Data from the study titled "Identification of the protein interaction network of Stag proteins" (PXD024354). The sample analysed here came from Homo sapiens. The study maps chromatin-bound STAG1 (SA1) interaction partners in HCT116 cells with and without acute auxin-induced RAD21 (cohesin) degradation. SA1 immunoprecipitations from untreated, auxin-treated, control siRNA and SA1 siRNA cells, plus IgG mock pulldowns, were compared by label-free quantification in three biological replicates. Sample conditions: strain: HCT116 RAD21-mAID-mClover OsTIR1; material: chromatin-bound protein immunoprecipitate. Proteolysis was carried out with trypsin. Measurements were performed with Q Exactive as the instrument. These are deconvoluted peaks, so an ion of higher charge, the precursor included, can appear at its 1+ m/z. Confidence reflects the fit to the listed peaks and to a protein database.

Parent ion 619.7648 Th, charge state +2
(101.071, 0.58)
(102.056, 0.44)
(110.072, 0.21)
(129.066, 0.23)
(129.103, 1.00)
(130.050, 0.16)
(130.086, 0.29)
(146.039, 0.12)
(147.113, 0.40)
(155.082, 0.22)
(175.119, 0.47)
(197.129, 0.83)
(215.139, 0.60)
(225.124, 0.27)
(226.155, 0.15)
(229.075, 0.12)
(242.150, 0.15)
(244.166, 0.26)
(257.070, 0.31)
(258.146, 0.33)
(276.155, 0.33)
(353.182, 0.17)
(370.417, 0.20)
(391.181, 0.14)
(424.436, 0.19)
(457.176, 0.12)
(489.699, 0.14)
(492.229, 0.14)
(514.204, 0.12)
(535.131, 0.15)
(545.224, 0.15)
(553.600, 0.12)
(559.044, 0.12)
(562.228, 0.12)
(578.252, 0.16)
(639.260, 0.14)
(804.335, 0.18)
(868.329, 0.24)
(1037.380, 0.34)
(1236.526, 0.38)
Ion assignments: {"y1 +K": 147.113, "y2 +E": 276.155, "y3 +D": 391.181, "y4 +T": 492.229, "y5 +M(ox)": 639.260, "y7 +ND": 868.329, "y1-H2O": 129.103, "y1-NH3": 130.086, "y2-H2O": 258.146, "y7-CH4SO": 804.335, "y8-H2O^2+": 489.699, "b2-H2O": 225.124, "b3-H2O": 353.182, "a1": 102.056, "a2": 215.139, "immonium Q": 101.071}
Likeliest peptide: ELQNDM(ox)TDEK - 99%
PTMs: oxidation on M6
Elemental formula: C48H79N13O23S
Calculated monoisotopic mass: 1237.5132 Da
Error: +1.5 ppm
Backbone bonds with an ion: 6 of 9
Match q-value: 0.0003
Species: Homo sapiens